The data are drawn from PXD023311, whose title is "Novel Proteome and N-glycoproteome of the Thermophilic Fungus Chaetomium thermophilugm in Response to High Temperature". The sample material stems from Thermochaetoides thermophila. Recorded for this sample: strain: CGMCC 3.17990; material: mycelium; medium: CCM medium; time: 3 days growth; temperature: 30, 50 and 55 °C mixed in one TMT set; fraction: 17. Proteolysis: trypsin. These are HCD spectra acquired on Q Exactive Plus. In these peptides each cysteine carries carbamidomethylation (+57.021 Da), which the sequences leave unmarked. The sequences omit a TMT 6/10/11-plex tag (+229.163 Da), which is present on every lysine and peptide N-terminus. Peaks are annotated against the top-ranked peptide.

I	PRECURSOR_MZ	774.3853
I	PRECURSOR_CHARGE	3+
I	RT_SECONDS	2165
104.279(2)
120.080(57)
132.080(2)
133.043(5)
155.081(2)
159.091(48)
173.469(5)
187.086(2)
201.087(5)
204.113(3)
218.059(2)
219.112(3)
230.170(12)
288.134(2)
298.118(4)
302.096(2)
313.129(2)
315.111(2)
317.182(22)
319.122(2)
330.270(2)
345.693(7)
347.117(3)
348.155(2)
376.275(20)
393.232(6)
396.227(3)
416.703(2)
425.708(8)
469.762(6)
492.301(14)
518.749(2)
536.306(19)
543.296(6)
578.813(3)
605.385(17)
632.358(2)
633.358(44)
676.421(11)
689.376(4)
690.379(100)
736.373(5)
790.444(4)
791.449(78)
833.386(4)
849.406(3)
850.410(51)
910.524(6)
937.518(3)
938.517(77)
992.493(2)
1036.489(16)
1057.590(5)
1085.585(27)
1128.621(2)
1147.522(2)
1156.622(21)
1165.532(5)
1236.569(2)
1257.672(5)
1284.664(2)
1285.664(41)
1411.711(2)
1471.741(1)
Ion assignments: 376.28: y1 +K, 536.31: y2 +C, 633.36: y3 +P, 317.18: y3 2+, 690.38: y4 +G, 345.69: y4 2+, 850.41: y5 +C, 425.71: y5 2+, 1036.49: y6 +W, 518.75: y6 2+, 1165.53: y7 +E, 1236.57: y8 +A, 393.23: b1 +Y, 492.30: b2 +V, 605.39: b3 +I, 676.42: b4 +A, 791.45: b5 +D, 938.52: b6 +F, 1085.59: b7 +F, 1156.62: b8 +A, 1285.66: b9 +E, 1471.74: b10 +W, 833.39: y5-NH3, 1147.52: y7-H2O, 910.52: a6, 1057.59: a7, 1128.62: a8, 1257.67: a9, 155.08: internal-GP, 201.09: internal-AE, 218.06: internal-CG, 219.11: internal-FA, 315.11: internal-CGP, 319.12: internal-WC-CO, 347.12: internal-WC, 348.16: internal-FAE, 120.08: immonium F, 133.04: immonium C(cam), 159.09: immonium W, 230.17: cleaved tag
Sequence: YVIADFFAEWCGPCK
P(correct): 99%
Modifications: only the fixed ones
Calculated mass: 2320.1426 Da
Precursor error: -3.7 ppm
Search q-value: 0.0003
Source protein: Thioredoxin domain-containing protein (CTHT_0072080, G0SFT6)
Protein positions: 23-37
Order taken from the database: none